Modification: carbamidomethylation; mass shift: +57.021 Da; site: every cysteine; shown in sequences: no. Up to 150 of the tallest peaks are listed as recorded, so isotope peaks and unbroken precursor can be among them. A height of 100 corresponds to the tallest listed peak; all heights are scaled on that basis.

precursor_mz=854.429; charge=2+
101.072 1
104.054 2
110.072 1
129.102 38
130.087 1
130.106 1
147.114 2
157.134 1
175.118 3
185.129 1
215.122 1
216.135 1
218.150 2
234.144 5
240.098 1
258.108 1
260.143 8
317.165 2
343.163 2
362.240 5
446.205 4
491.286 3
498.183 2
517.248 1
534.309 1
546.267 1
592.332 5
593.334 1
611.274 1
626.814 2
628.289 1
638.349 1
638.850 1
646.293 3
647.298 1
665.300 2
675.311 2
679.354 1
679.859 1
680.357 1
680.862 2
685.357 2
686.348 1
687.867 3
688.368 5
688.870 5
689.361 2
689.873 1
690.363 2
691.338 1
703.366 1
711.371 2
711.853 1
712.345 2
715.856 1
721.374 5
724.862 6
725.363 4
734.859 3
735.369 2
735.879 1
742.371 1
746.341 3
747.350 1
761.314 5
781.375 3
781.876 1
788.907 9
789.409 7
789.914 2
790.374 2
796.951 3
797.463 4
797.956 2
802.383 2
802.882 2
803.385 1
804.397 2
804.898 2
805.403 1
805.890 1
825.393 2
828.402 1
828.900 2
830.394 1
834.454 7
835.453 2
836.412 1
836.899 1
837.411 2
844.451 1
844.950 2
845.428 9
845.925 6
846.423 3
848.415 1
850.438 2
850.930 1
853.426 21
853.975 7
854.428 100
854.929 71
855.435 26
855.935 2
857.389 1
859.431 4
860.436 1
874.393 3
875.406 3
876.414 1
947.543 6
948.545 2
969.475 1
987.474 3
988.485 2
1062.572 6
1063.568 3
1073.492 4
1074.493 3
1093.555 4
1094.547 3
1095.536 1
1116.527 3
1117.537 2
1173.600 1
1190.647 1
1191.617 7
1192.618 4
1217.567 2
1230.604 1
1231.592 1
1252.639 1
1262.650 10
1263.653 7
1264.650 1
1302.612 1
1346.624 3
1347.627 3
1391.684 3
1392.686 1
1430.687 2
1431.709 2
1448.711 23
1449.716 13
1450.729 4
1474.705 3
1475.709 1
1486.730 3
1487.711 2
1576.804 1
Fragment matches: 147.114 (y1 +K); 234.144 (y2 +S); 362.240 (y3 +K); 491.286 (y4 +E); 592.332 (y5 +T); 721.374 (y6 +E); 834.454 (y7 +L); 947.543 (y8 +I); 1062.572 (y9 +D); 1191.617 (y10 +E); 1262.650 (y11 +A); 1391.684 (y12 +E); 1448.711 (y13 +G); 724.862 (y13^2); 1576.804 (y14 +K); 788.907 (y14^2); 260.143 (b2 +MK); 317.165 (b3 +G); 446.205 (b4 +E); 517.248 (b5 +A); 646.293 (b6 +E); 761.314 (b7 +D); 874.393 (b8 +I); 987.474 (b9 +L); 1116.527 (b10 +E); 1217.567 (b11 +T); 1346.624 (b12 +E); 1474.705 (b13 +K); 781.375 (b14^2 +S); 129.102 (y1-H2O); 130.087 (y1-NH3); 216.135 (y2-H2O); 703.366 (y6-H2O); 1173.600 (y10-H2O); 1430.687 (y13-H2O); 1431.709 (y13-NH3); 715.856 (y13-H2O^2); 969.475 (b9-H2O); 665.300 (b12-NH3^2); 845.428 (parent-H2O^2); 854.428 (parent^2); 240.098 (GEA-H2O internal); 258.108 (GEA internal); 104.054 (immonium M); 130.106 (y1-H2O iso1); 593.334 (y5 iso1); 647.298 (b6 iso1); 725.363 (y13^2 iso1); 781.876 (b14^2 iso1); 789.409 (y14^2 iso1); 789.914 (y14^2 iso2); 835.453 (y7 iso1); 845.925 (parent-H2O^2 iso1); 846.423 (parent-H2O^2 iso2); 854.929 (parent^2 iso1); 855.435 (parent^2 iso2); 855.935 (parent^2 iso3); 948.545 (y8 iso1); 988.485 (b9 iso1); 1063.568 (y9 iso1); 1117.537 (b10 iso1); 1192.618 (y10 iso1); 1263.653 (y11 iso1); 1264.650 (y11 iso2); 1347.627 (b12 iso1); 1392.686 (y12 iso1); 1449.716 (y13 iso1); 1450.729 (y13 iso2); 1475.709 (b13 iso1)
Assignment: MKGEAEDILETEKSK 99%
PTMs: none
Molecular formula: C71H122N18O28S
Monoisotopic mass: 1706.8397 Da
Protein: Plasminogen receptor (KT) (PLGRKT, Q9HBL7)
Species: Homo sapiens
Measured neutral mass: 1706.843 Da

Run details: Taxon: Homo sapiens. Conditions of this sample: strain: HCC1937; material: cells; extract: HLA class I bound peptides (immunoprecipitation); method: Q Exactive. Fragmentation | HCD.